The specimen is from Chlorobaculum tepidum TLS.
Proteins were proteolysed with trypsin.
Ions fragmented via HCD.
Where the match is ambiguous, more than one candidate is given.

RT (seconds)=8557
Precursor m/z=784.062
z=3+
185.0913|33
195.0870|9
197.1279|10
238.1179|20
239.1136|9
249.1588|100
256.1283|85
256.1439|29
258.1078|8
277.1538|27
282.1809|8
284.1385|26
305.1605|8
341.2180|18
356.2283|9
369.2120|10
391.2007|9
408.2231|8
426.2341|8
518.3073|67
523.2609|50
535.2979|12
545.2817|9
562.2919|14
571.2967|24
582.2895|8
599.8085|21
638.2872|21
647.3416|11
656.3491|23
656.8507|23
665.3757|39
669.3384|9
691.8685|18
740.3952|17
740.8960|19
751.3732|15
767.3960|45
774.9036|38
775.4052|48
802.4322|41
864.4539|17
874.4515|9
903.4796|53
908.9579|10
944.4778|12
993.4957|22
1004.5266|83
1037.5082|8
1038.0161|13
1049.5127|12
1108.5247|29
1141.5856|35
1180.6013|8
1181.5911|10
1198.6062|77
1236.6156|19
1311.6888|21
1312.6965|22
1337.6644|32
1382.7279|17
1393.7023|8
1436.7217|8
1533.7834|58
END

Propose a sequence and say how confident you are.
#1 YIADAPWPVTKDELIDYANR	very strong

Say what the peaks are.
249.1588 is a2 | 1533.7834 is y13 | 523.2609 is y4 | 767.3960 is y13++ | 1337.6644 is y11 | 1108.5247 is y9 | 277.1538 is b2 | 993.4957 is y8 | 638.2872 is y5 | 1236.6156 is y10 | 864.4539 is y7 | 751.3732 is y6 | 1038.0161 is y18++ iso1 | 944.4778 is y16++ | 908.9579 is y15++ | 669.3384 is y11++ | 258.1078 is int(ADA) | 1037.5082 is y18++ | 1436.7217 is y12

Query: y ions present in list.
y4, y5, y6, y7, y8, y9, y10, y11, y12, y13, y15, y16 and y18.

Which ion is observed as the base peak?
Identity of m/z 249.1588: a2 - the first 2 residues (YI), charge 1+, minus CO.

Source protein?
DUF2795 domain-containing protein (CT1668, Q8KBW4), residues 10 to 29.